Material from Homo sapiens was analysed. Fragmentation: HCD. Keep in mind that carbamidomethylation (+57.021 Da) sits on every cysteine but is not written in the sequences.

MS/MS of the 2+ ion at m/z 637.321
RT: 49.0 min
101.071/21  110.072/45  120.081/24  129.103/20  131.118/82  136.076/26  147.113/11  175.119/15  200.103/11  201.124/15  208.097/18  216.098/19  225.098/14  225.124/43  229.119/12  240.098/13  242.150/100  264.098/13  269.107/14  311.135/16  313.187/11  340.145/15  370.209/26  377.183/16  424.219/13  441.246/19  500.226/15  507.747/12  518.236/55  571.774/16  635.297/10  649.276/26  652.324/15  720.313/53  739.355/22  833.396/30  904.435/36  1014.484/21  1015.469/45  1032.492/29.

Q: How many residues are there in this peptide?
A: It contains 11 residues.

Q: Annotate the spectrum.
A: 518.236: y4 | 649.276: y5 +M | 720.313: y6 +A | 833.396: y7 +I | 904.435: y8 +A | 1032.492: y9 +Q | 242.150: b2 +LQ | 370.209: b3 +Q | 441.246: b4 +A | 500.226: y4-H2O | 1014.484: y9-H2O | 1015.469: y9-NH3 | 507.747: y9-H2O^2 | 571.774: y10-H2O^2 | 225.124: b2-NH3 | 424.219: b4-NH3 | 200.103: internal QA | 216.098: internal SQ | 225.098: internal HS | 269.107: internal MH | 313.187: internal QAI | 340.145: internal AMH | 101.071: immonium Q | 110.072: immonium H | 120.081: immonium F

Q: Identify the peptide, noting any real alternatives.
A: LQQAIAMHSQF
P(correct): 99%

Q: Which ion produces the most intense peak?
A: The annotation at m/z 242.150 is b2, which stands for the first 2 residues (LQ), charge 1+.

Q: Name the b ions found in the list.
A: b2, b3 and b4.